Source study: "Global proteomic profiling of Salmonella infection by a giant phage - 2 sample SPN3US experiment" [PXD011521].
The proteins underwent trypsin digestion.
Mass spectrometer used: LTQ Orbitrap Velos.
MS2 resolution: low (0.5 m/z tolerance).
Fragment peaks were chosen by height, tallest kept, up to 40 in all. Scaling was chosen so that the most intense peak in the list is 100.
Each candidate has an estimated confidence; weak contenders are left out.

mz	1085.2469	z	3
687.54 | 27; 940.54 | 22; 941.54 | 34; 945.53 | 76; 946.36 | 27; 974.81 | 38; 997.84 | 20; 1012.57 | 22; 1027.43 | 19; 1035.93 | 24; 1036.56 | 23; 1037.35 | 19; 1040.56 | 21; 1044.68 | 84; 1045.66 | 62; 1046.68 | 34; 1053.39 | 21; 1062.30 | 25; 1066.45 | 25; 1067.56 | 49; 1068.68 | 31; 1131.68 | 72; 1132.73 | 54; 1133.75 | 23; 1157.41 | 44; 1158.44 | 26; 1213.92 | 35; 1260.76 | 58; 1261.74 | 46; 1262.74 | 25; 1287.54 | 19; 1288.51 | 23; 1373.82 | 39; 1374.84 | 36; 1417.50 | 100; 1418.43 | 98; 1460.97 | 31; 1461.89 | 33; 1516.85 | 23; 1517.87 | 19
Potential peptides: {"GYLSPYFINKPETGAVE(+14.02)LESPFILLADKK": "30%", "GYLSPYFINKPE(+14.02)TGAVELESPFILLADKK": "5%"}
Neutral mass: 3252.719 Da
Ions assigned, assuming the first: 687.54 y6, 1044.68 y9, 1131.68 y10, 1260.76 y11, 1373.82 y12, 1516.85 y13, 1157.41 y21²⁺, 1213.92 y22²⁺, 1287.54 y23²⁺, 1417.50 y25²⁺, 945.53 y25³⁺, 1460.97 y26²⁺, 1066.45 y28³⁺, 941.54 b8, 997.84 b18²⁺, 1062.30 b19²⁺, 1036.56 y19²⁺ or b28³⁺, 1045.66 y9+i, 1132.73 y10+i, 1261.74 y11+i, 1374.84 y12+i, 1517.87 y13+i